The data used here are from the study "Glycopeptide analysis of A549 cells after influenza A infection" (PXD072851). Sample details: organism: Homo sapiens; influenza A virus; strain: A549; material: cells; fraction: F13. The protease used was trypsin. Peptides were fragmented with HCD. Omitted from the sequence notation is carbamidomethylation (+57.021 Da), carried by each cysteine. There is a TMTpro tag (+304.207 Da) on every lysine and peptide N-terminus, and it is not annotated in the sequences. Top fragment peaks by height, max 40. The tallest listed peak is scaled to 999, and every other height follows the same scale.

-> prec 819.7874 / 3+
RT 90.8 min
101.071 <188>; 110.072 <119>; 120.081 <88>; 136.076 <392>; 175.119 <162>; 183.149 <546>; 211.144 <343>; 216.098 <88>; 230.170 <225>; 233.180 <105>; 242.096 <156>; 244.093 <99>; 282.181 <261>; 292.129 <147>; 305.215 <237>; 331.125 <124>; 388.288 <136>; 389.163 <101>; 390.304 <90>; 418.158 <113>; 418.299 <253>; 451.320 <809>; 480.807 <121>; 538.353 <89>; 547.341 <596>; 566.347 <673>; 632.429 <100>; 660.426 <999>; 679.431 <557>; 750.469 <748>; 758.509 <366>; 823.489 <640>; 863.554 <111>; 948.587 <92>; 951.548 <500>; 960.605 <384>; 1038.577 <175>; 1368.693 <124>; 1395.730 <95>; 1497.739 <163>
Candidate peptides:
#1 LEIYQSSQDEPIALDK: very high
Molecular formula: C97[13C]14H179N21[15N]4O36
Calculated mass: 2456.3296 Da
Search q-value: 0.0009
From protein: Nucleolar protein 4-like (NOL4L, Q96MY1)
Protein's organism: Homo sapiens
Assigned peaks: Q immonium 101.071, Y immonium 136.076, internal PI-CO 183.149, internal PI 211.144, internal QS 216.098, internal QD 244.093, internal PIA 282.181, internal YQ 292.129, intact tag 305.215, internal SQD 331.125, a1 390.304, internal SSQD 418.158, b1 418.299, y1 451.320, y6++ 480.807, b2 547.341, y2 566.347, a3 632.429, b3 660.426, y3 679.431, y4 750.469, b4 823.489, y5 863.554, b5 951.548, y6 960.605, b6 1038.577, b9 1368.693, b10 1497.739